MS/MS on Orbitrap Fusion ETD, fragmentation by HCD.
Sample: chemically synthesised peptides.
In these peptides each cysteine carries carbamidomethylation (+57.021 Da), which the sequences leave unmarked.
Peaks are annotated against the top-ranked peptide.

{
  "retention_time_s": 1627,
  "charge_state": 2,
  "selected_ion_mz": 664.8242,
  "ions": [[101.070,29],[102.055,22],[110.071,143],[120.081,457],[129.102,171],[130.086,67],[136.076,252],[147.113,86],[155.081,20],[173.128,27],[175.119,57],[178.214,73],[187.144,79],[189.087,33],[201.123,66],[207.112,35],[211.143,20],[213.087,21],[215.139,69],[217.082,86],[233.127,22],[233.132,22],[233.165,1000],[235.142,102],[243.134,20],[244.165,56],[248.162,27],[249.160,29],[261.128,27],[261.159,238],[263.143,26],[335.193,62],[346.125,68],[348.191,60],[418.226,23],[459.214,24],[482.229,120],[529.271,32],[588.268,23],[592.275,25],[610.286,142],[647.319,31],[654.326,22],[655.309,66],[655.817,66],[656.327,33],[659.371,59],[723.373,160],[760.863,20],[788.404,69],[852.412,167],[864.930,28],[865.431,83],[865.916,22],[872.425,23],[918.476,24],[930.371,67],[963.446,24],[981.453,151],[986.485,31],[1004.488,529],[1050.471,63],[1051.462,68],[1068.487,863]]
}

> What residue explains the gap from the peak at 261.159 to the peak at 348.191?
The two peaks differ by 87.032; this matches serine (S), residue mass 87.032.

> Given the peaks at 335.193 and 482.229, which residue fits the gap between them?
Spacing 147.036 -> methionine (M) with oxidation, residue mass 147.035.

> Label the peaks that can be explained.
147.11 y1 +K
248.16 y2 +T
335.19 y3 +S
482.23 y4 +M(ox)
610.29 y5 +Q
723.37 y6 +I
852.41 y7 +E
981.45 y8 +E
1068.49 y9 +S
261.16 b2 +FI
348.19 b3 +S
129.10 y1-18
130.09 y1-17
418.23 y4-64
592.28 y5-18
659.37 y6-64
788.40 y7-64
963.45 y8-18
1004.49 y9-64
1050.47 y9-18
1051.46 y9-17
588.27 b5-18
233.17 a2
655.82 precursor-18^2
173.13 int. IS-28
189.09 int. ST
201.12 int. IS
215.14 int. EI-28
217.08 int. SE
243.13 int. EI
346.13 int. SEE
459.21 int. ISEE
101.07 imm(Q)
102.06 imm(E)
120.08 imm(F)
656.33 precursor-18^2 M+1

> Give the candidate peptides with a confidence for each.
FISEEIQM(ox)STK
Chance of being right: 0.99
Not ruled out: -

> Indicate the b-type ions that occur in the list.
b2 and b3.